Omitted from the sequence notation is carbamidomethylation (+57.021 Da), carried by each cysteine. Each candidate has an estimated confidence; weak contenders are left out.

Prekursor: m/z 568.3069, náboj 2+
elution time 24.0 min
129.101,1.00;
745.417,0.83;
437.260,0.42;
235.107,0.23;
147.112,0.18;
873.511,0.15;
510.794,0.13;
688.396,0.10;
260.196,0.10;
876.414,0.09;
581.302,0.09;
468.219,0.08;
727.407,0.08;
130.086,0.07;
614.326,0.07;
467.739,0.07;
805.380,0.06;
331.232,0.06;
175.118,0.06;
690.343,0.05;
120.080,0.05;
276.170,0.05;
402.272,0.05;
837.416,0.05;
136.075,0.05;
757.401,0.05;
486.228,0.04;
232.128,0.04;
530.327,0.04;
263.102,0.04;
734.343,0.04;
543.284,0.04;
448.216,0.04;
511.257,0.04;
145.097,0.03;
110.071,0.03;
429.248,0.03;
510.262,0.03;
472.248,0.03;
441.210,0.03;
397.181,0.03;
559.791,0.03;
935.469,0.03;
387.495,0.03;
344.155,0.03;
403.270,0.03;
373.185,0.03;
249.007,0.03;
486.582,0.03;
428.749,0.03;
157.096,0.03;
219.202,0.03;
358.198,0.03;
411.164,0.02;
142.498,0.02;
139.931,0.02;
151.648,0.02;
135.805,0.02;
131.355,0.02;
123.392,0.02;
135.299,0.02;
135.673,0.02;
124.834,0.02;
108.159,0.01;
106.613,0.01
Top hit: DFKGGTGAAAIK
Confidence: 99%
Modifications: none
Formula: C50H82N14O16
Monoisotopic mass: 1134.6033 Da
Precursor mass error: -3.6 ppm
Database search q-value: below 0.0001
Protein match: 6-phosphogluconolactonase (Fjoh_2451, A5FH49)
Location: 262-273
Organism: Flavobacterium johnsoniae
Observed mass: 1134.599 Da
Matched peaks: 147.112 is y1 | 260.196 is y2 | 331.232 is y3 | 402.272 is y4 | 530.327 is y6 | 688.396 is y8 | 745.417 is y9 | 873.511 is y10 | 437.260 is y10++ | 510.794 is y11++ | 263.102 is b2 | 448.216 is b4 | 734.343 is b8 | 805.380 is b9 | 876.414 is b10 | 129.101 is y1-H2O | 130.086 is y1-NH3 | 727.407 is y9-H2O | 428.749 is y10-NH3++ | 373.185 is b3-H2O | 235.107 is a2 | 559.791 is precursor-NH3++ | 276.170 is internal FK | 120.080 is imm F

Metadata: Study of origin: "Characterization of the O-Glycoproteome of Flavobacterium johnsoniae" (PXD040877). The sample comes from Flavobacterium johnsoniae UW101. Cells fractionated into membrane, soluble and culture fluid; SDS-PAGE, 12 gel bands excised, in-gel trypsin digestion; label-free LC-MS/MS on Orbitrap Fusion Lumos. Sample details: strain: UW101; extract: SDS-PAGE gel bands, trypsin digest. Peptides were produced with trypsin as the protease. Recorded on Orbitrap Fusion Lumos.